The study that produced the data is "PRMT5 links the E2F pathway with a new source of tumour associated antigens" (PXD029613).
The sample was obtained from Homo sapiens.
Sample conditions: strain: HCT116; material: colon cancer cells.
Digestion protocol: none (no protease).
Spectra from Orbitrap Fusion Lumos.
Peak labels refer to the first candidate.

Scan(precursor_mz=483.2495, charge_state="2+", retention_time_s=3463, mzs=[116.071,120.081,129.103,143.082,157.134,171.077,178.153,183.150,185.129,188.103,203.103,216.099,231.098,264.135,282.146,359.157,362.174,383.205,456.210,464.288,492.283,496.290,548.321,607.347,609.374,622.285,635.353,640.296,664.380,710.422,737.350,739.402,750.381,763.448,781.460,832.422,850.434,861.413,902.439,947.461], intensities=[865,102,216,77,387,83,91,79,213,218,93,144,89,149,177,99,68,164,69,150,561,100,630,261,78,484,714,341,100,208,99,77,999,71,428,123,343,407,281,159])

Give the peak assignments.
{"y(1)": 116.071, "y(6)": 607.347, "b(2)": 231.098, "b(3)": 359.157, "b(4)": 456.210, "b(6)": 640.296, "b(7)": 737.350, "b(8)": 850.434, "y(5)-H2O": 492.283, "b(6)-H2O": 622.285, "b(8)-H2O": 832.422, "a(2)": 203.103, "int(PPS-H2O)": 264.135, "int(PPS)": 282.146}

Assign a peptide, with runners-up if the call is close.
TEQPPSPLP (very strong)

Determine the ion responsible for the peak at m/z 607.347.
It is y(6) at m/z 607.347: the last 6 residues (PPSPLP), charge 1+.

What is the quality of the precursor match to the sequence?
Taking 483.2506 as the calculated m/z, the error equals -2.2 ppm.